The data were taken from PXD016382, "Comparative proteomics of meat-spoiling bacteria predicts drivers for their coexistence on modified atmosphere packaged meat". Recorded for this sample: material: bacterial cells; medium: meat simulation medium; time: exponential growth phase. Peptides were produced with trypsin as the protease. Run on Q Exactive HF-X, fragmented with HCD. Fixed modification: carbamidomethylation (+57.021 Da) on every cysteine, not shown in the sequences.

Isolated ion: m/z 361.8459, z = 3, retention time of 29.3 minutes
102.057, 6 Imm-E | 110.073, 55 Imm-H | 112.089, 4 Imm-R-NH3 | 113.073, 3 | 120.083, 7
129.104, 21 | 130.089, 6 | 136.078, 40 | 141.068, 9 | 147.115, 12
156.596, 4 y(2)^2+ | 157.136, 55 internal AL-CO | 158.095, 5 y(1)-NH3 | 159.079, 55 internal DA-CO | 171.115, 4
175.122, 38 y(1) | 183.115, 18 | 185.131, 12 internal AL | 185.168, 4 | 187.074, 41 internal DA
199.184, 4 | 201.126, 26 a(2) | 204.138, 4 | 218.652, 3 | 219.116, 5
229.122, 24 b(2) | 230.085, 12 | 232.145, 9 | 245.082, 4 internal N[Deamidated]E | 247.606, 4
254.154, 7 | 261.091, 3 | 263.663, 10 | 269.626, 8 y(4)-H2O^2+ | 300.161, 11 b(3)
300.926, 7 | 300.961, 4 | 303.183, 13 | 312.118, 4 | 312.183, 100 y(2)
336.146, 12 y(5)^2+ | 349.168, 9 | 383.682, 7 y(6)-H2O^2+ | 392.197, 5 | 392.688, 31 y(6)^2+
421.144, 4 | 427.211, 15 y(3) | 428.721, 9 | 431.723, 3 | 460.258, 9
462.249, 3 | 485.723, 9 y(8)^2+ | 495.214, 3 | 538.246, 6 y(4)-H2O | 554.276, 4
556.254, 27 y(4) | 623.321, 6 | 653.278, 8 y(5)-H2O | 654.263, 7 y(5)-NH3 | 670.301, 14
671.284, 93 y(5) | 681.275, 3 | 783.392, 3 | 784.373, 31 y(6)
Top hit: IDALN[Deamidated]EDHR (confident, 99%)
Modified residues: deamidation on N5
Chemical formula: C44H70N14O18
Cleavages seen: 8 of 8
Neutral mass: 1082.516 Da
Residues whose order the peaks leave open: none